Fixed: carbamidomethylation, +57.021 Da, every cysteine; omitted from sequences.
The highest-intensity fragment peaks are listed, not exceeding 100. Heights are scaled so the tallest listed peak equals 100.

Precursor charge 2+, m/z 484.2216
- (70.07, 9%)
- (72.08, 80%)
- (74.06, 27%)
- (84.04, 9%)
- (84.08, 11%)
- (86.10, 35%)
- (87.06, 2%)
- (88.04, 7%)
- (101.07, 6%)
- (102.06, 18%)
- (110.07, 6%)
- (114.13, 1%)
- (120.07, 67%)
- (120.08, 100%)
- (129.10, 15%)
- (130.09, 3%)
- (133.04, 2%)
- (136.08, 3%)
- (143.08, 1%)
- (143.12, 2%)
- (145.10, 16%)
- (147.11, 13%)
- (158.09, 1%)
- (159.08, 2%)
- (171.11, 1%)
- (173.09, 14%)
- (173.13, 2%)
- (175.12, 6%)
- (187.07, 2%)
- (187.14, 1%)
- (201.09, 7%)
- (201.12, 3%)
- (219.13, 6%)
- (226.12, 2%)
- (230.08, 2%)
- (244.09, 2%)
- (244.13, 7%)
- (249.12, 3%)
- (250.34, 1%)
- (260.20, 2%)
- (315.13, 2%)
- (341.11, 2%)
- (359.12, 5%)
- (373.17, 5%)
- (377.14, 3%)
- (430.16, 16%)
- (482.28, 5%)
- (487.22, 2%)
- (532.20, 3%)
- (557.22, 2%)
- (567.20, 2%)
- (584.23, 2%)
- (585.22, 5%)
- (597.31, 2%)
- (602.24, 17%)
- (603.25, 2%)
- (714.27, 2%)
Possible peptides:
  TAAENDFVT	very high
Chemical formula: C41H62N10O17
Intensity explained: 75%
Cleavages seen: 7 of 8
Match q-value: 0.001
Protein's organism: Homo sapiens
Observed mass: 966.429 Da
Specificity: one end was not made by the enzyme
Residues whose order the peaks leave open: T1-A2
Labelled peaks:
  120.07 y1+
  219.13 y2+
  173.09 b2+
  244.13 b3+
  373.17 b4+
  487.22 b5+
  602.24 b6+
  102.06 y1-H2O+
  201.12 y2-H2O+
  226.12 b3-H2O+
  584.23 b6-H2O+
  585.22 b6-NH3+
  74.06 a1+
  145.10 a2+
  143.08 internal AA
  201.09 internal AE
  230.08 internal ND
  244.09 internal EN
  315.13 internal AEN
  341.11 internal END-H2O
  359.12 internal END
  377.14 internal NDF
  430.16 internal AEND
  72.08 imm V
  84.04 imm E-H2O
  87.06 imm N
  88.04 imm D
  120.08 imm F

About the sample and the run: The sample material stems from Homo sapiens. The study asks which features make USP18 specific for deconjugating ISG15, by comparison with its inactive paralog USP41. For mass spectrometry, USP18 was expressed in HEK293T cells, pulled down by FLAG immunoprecipitation (with FLAG-tagged ISG15), and the USP18 gel band was analysed for interactors and post-translational modifications against a control pulldown. Sample details: strain: HEK293T; material: cells (immunoprecipitate gel band); extract: anti-FLAG immunoprecipitation. Proteolysis: trypsin. The spectra come from Q Exactive HF, and fragmentation was by HCD.